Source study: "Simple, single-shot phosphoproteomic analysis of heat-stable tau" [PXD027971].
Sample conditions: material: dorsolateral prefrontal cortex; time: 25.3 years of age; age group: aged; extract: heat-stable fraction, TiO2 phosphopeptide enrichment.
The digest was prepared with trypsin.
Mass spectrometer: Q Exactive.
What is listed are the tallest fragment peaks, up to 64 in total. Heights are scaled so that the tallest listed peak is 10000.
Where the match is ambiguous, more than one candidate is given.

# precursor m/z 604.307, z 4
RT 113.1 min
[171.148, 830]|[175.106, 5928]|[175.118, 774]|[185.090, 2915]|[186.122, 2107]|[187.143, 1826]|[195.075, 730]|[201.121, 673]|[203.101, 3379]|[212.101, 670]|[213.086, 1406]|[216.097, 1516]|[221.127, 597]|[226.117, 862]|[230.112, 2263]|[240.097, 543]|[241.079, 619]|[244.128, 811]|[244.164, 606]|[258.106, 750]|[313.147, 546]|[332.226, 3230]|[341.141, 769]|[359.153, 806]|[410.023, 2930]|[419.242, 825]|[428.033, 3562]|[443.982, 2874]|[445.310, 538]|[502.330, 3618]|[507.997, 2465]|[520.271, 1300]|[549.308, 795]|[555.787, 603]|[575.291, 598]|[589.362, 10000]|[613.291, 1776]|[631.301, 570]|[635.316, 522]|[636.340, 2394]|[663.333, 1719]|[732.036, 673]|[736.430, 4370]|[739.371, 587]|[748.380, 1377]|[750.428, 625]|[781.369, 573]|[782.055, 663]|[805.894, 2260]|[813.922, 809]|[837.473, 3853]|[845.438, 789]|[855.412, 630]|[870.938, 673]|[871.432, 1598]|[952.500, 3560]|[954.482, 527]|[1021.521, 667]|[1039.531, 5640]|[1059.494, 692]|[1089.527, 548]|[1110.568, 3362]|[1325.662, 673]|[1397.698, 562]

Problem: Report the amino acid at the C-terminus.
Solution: The residue is lysine (K).

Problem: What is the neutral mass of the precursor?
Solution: First m/z − 1.00728, then × 4: 2413.199 Da.

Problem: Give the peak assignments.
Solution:
332.226,y3 +GKK
445.310,y4 +I
502.330,y5 +G
589.362,y6 +S
736.430,y7 +F
837.473,y8 +T
419.242,y8++
952.500,y9 +D
1039.531,y10 +S
520.271,y10++
1110.568,y11 +A
555.787,y11++
1325.662,y13 +SQ
663.333,y13++
870.938,y17++
203.101,b2 +TT
1089.527,b10
1021.521,y10-H2O
185.090,b2-H2O
313.147,b3-H2O
175.106,a2
186.122,internal GK
212.101,internal TQ-H2O
216.097,internal SQ
230.112,internal TQ
240.097,internal QE-H2O
244.128,internal DK
258.106,internal QE
341.141,internal TQE-H2O
359.153,internal TQE

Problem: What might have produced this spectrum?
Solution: TTQETIDKTASQASDTFSGIGKK 0.99

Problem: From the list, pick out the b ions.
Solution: b2 and b10.